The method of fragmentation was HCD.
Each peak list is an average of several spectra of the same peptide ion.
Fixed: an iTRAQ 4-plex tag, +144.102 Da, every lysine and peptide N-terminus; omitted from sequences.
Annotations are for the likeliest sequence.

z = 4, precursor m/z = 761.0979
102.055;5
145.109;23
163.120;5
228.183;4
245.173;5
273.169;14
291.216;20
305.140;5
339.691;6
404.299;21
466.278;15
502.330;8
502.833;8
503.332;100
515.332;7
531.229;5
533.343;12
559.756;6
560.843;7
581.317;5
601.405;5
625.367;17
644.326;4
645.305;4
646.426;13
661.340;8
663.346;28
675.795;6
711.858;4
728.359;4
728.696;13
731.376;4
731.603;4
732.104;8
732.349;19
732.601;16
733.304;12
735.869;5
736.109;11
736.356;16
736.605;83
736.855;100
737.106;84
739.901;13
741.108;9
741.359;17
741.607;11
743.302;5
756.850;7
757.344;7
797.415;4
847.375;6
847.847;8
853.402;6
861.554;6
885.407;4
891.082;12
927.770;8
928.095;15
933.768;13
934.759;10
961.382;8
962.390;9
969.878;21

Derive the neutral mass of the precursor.
A neutral mass of 3040.362 Da follows from (m/z − 1.00728) × 4.

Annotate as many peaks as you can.
y1 +K at 291.22, y2 +L at 404.30, y3 +E at 533.34, y4 +I at 646.43, y6^2 +SK at 503.33, y7^2 +D at 560.84, y8^2 +E at 625.37, y10^2 +ND at 739.90, y11^2 +D at 797.42, y15^3 at 732.35, b1 +Q at 273.17, b5 at 645.31, b7 +DS at 847.38, b8 +D at 962.39, b9^2 +R at 559.76, y3-H2O at 515.33, b6-NH3 at 743.30, b11-H3PO4^2 at 675.80, b12-H3PO4^2 at 733.30, b14-H3PO4^2 at 847.85, b16-H3PO4^2 at 969.88, a1 at 245.17, parent-H3PO4^4 at 736.61, imm. E at 102.06, whole tag at 145.11, parent-H3PO4^4 M+1 at 736.86, parent-H3PO4^4 M+2 at 737.11

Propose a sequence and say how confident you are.
QNGSNDSDRYS[+79.9663]DNDEDSKIELK [0.95]

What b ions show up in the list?
b1, b5, b7, b8 and b9.

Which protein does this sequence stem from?
Lamina-associated polypeptide 2, isoforms beta/delta/epsilon/gamma (Tmpo, Q61029), residues 173 to 194.

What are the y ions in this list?
y1, y2, y3, y4, y6, y7, y8, y10, y11 and y15.

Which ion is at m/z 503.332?
Identity of m/z 503.332: y6^2 - the last 6 residues (SKIELK), charge 2+.